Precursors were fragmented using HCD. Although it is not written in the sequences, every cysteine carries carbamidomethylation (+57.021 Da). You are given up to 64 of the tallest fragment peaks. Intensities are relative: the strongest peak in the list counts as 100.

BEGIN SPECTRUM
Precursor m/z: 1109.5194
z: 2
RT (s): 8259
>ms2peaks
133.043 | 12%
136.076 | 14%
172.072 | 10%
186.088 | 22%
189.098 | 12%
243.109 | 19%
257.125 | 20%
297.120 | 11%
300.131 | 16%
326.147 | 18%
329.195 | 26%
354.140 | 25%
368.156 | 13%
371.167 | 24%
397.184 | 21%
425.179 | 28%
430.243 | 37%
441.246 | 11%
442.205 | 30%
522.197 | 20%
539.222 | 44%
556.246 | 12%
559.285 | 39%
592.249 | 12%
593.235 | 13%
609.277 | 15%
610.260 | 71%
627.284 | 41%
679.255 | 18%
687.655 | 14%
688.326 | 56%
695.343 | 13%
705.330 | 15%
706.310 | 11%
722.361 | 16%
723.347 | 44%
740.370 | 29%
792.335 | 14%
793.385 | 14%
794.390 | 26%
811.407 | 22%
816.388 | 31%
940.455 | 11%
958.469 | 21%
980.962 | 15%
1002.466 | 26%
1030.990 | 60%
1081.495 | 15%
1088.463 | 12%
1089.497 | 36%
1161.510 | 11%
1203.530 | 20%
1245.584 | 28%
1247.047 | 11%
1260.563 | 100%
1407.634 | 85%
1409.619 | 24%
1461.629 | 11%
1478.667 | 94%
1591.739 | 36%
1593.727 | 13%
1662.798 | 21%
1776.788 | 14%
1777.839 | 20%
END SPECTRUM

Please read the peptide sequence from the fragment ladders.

From precursor m/z 1109.5194 and charge 2+, the neutral mass comes to 2217.024 Da.

y series read C-terminus first; origin at water plus a proton (19.018):
y? 329.195: +310.177 = a stretch that the mass alone does not identify
y? 430.243: +101.048 = T
y? 559.285: +129.042 = E
y? 688.326: +129.041 = E
y? 816.388: +128.062 = Q
y? 1002.466: +186.078 = W
y? 1089.497: +87.031 = S
y? 1203.530: +114.033 = N
y? 1260.563: +57.033 = G
y? 1407.634: +147.071 = F
y? 1478.667: +71.033 = A
y? 1591.739: +113.072 = L/I
The whole peptide (MH+) lies 626.29 above the last y ion, matching a stretch that the mass alone does not identify

b ladder, read from the N-terminal end, beginning with a proton (1.007):
b? 172.072: +171.065 = a mass that would fit G + N
b? 300.131: +128.059 = Q
b? 371.167: +71.036 = A
b? 442.205: +71.038 = A
b? 556.246: +114.041 = N
b? 627.284: +71.038 = A
b? 740.370: +113.086 = L/I
b? 811.407: +71.037 = A
b? 958.469: +147.062 = F

What the steps support is <gap 171.065>QAANALAFGNSWQEET<gap 310.177>; they leave the rest open. Leu and Ile weigh the same, so both are written L.

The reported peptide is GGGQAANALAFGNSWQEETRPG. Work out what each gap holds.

GGG weighs 171.064, for the gap of 171.065.
RPG weighs 310.175, for the gap of 310.177.
Calculated mass 2217.020 Da; observed 2217.024 Da.

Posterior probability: 0.99
Assigned peaks: 172.072 [b3] | 186.088 [int(GQ)] | 243.109 [int(GGQ)] | 257.125 [int(GQA)] | 300.131 [b4] | 329.195 [y3] | 354.140 [b5-NH3] | 371.167 [b5] | 425.179 [b6-NH3] | 430.243 [y4] | 442.205 [b6] | 539.222 [b7-NH3] | 556.246 [b7] | 559.285 [y5] | 609.277 [b8-H2O] | 610.260 [b8-NH3] | 627.284 [b8] | 688.326 [y6] | 722.361 [b9-H2O] | 723.347 [b9-NH3] | 740.370 [b9] | 794.390 [b10-NH3] | 811.407 [b10] | 816.388 [y7] | 940.455 [b11-H2O] | 958.469 [b11] | 1002.466 [y8] | 1089.497 [y9] | 1203.530 [y10] | 1260.563 [y11] | 1407.634 [y12] | 1461.629 [y13-NH3] | 1478.667 [y13] | 1591.739 [y14] | 1662.798 [y15]